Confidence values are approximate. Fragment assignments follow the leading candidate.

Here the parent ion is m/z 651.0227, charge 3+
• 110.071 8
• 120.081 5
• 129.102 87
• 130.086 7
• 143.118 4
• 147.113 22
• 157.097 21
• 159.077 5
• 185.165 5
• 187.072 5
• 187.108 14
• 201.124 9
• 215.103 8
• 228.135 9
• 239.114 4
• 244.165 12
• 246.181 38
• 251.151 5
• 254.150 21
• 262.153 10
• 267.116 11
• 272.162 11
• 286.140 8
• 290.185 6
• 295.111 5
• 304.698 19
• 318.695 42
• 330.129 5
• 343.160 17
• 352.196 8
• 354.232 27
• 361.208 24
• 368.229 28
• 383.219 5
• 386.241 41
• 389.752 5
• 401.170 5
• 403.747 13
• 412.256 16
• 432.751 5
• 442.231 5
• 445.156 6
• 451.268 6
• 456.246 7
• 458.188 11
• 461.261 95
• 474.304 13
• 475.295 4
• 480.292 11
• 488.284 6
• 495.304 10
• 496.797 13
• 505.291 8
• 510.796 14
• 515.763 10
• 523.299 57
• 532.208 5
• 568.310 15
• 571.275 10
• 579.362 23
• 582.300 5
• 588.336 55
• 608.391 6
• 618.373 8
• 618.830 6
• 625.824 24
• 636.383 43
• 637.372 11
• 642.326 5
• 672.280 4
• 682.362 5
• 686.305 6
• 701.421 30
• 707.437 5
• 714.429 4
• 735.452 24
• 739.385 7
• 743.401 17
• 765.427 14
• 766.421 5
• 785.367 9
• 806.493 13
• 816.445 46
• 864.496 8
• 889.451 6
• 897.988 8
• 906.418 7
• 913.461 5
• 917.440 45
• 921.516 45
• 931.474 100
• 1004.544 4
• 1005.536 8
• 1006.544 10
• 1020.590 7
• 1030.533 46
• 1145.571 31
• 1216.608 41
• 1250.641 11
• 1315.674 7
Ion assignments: 110.07 -> Imm-H, 129.10 -> a2, 130.09 -> y1-NH3, 147.11 -> y1, 157.10 -> b2, 159.08 -> int AD-CO, 187.07 -> int AD, 187.11 -> int DV-CO, 215.10 -> int DV, 228.14 -> int IN, 239.11 -> int TH, 246.18 -> y2, 251.15 -> int HL, 262.15 -> b5++, 286.14 -> int VAD, 318.70 -> b6++, 330.13 -> int DVD, 343.16 -> int DIN, 352.20 -> int THL, 361.21 -> y3, 368.23 -> b7++, 386.24 -> b4, 401.17 -> int ADVD, 403.75 -> b8++, 442.23 -> int NIDV, 445.16 -> int DVDD, 451.27 -> int THLV, 456.25 -> int DINI, 458.19 -> int DDIN, 461.26 -> b9++, 480.29 -> int KTHL, 495.30 -> a5, 505.29 -> b5-H2O, 510.80 -> b10++, 523.30 -> b5, 568.31 -> b11++, 588.34 -> y5, 608.39 -> a6, 618.37 -> b6-H2O, 625.82 -> b12++, 636.38 -> b6, 682.36 -> b13++, 701.42 -> y6, 735.45 -> b7, 739.39 -> b14++, 806.49 -> b8, 816.45 -> y7, 897.99 -> y16++, 913.46 -> y8-H2O, 921.52 -> b9, 931.47 -> y8, 1020.59 -> b10, 1030.53 -> y9, 1145.57 -> y10, 1216.61 -> y11, 1250.64 -> b12, 1315.67 -> y12
Candidate sequences: {"GVKTHLVADVDDINIDVK": 0.99}
Calculated mass: 1950.0422 Da | Error: +2.1 ppm | Cleavages seen: 15 of 17 | Species: Akkermansia muciniphila

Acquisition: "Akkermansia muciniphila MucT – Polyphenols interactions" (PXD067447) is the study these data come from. Sampled organism(s): Akkermansia muciniphila ATCC BAA-835. Conditions of this sample: strain: MucT (ATCC BAA-835); material: cells; medium: basal medium; treatment: vehicle control; time: 12 h. Protease: trypsin. The spectra come from Orbitrap Exploris 480, and fragmentation was by HCD.